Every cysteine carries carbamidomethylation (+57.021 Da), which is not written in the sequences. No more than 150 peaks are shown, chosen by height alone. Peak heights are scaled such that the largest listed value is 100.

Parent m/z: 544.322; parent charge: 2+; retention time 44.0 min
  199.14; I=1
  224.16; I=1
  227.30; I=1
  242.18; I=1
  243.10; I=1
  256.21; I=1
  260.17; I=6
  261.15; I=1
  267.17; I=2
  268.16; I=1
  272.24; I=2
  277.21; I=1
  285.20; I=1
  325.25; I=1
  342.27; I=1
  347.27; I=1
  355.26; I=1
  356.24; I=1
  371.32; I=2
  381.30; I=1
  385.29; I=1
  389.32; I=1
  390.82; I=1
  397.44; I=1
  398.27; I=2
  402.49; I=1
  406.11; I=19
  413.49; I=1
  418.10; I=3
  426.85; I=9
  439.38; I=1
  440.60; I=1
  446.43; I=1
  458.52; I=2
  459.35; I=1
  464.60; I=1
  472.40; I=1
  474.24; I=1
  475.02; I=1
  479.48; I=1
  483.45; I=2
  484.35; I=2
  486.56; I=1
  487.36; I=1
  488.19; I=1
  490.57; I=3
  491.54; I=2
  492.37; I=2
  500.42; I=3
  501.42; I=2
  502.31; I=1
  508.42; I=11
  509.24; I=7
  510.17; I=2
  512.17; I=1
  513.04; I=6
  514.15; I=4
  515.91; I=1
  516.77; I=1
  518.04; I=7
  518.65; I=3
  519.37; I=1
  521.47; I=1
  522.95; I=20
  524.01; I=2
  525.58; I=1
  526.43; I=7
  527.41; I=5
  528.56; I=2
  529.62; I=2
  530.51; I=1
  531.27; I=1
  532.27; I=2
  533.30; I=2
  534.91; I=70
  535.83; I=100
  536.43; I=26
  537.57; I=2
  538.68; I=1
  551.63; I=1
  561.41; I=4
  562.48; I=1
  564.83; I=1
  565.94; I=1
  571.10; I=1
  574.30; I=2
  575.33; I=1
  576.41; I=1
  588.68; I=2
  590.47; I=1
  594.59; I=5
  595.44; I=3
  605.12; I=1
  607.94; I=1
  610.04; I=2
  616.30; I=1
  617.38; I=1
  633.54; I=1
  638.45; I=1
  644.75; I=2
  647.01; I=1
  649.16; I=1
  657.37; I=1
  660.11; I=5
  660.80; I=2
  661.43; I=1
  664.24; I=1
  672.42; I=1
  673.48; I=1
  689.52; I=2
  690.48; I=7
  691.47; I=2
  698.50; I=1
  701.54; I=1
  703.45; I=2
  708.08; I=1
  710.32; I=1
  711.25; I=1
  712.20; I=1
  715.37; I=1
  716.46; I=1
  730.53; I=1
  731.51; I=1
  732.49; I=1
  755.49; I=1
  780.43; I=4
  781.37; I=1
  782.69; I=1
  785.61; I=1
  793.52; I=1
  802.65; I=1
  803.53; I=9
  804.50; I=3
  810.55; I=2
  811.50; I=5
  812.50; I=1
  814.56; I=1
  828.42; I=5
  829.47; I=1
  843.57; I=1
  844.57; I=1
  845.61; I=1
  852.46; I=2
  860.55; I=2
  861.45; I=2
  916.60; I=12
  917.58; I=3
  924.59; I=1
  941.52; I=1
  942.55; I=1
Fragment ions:
260.17	y2
561.41	y5
690.48	y6
803.53	y7
916.60	y8
527.41	b4
828.42	b7
810.55	b7-H2O
811.50	b7-NH3
534.91	precursor-H2O++
528.56	b4 iso1
562.48	y5 iso1
691.47	y6 iso1
804.50	y7 iso1
812.50	b7-NH3 iso1
829.47	b7 iso1
917.58	y8 iso1
Match: [Carbamyl]-KLLEATELK
Confidence: 80%
Alternatives: K[Carbamyl]LLEATELK, 10%
Protein: Spectrin alpha chain, non-erythrocytic 1 (Sptan1, P16546) | Location: 662-670

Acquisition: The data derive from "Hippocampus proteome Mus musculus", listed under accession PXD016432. The sample comes from Mus musculus. For digestion, trypsin was used. Run on Orbitrap Fusion ETD, fragmented with CID. Expect fragment mass errors of up to 0.5 m/z.